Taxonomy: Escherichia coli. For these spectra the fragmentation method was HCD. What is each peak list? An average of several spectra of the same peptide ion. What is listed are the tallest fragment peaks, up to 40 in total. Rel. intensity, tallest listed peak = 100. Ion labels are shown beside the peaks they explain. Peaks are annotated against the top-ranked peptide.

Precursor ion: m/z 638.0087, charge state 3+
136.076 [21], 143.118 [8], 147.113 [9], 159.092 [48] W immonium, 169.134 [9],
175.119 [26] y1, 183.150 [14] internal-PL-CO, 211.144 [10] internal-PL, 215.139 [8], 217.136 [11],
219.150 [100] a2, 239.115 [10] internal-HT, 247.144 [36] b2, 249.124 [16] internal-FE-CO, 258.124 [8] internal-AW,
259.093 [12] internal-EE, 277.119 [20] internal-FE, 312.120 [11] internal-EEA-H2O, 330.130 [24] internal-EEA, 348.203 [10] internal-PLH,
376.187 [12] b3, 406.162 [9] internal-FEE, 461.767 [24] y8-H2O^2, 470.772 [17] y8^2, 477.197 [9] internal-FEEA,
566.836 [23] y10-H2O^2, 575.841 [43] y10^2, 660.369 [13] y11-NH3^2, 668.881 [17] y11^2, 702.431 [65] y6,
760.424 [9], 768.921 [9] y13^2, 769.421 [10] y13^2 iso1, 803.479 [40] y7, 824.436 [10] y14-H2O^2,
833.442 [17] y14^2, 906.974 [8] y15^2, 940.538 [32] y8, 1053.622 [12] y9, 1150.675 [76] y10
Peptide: VFEEAWPLHTPFVIAR
Assignment confidence: very high, 99%
Other candidates: n/a
Mods: none
Formula: C93H134N22O22
Monoisotopic mass: 1911.0043 Da
Cleavages seen: 10 of 15
Protein match: L-Ala-D/L-Glu epimerase (ycjG, P51981)
Position in protein: 6-21
Species: Escherichia coli